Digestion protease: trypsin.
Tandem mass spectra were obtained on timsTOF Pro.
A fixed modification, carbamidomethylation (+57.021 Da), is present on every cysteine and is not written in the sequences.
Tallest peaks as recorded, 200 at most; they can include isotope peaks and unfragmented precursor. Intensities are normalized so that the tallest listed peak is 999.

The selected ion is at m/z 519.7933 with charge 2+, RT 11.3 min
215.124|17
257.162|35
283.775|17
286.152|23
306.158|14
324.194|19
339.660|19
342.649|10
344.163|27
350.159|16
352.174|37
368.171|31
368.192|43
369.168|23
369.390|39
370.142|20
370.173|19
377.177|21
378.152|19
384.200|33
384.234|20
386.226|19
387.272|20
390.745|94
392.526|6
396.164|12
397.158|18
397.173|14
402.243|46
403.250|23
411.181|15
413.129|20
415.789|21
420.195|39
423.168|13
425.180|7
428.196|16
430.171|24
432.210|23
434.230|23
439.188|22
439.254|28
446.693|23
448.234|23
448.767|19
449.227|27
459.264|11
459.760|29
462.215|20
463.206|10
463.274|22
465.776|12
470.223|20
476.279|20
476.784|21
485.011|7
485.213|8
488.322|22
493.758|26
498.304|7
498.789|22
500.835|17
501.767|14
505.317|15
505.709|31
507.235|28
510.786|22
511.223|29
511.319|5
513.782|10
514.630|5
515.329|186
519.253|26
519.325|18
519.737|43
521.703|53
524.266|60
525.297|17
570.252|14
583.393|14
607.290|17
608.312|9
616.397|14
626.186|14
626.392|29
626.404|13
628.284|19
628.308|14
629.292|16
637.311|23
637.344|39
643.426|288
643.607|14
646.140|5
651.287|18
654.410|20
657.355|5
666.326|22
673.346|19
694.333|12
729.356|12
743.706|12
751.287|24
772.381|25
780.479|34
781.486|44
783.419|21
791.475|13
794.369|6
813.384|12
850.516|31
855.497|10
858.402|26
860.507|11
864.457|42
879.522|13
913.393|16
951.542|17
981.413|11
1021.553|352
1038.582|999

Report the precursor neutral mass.
1037.572 Da, which is the difference m/z − 1.00728 multiplied by 2.

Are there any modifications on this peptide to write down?
Modifications to report: none.

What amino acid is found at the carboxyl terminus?
Arginine, i.e. R.

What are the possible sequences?
SGNHKIQVR
Assignment confidence: almost certain

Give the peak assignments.
y3 +QVR	402.243
y4 +I	515.329
y5 +K	643.426
y6 +H	780.479
y6^2	390.745
y8 +GN	951.542
y8^2	476.279
b4	396.164
b5 +K	524.266
b6 +I	637.344
b8 +QV	864.457
y2-NH3	257.162
y3-H2O	384.234
y4-NH3	498.304
y5-NH3	626.404
y7-NH3^2	439.254
b4-H2O	378.152
b5-NH3	507.235
precursor-H2O^2	510.786
precursor	1038.582
y3 13C	403.250
y8^2 13C	476.784

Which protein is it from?
Large ribosomal subunit protein uL4 (rplD, B8H4D5), residues 46 to 54.

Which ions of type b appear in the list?
b4, b5, b6 and b8.

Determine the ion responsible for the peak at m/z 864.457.
Peak at m/z 864.457, assigned b8: the first 8 residues (SGNHKIQV), charge 1+.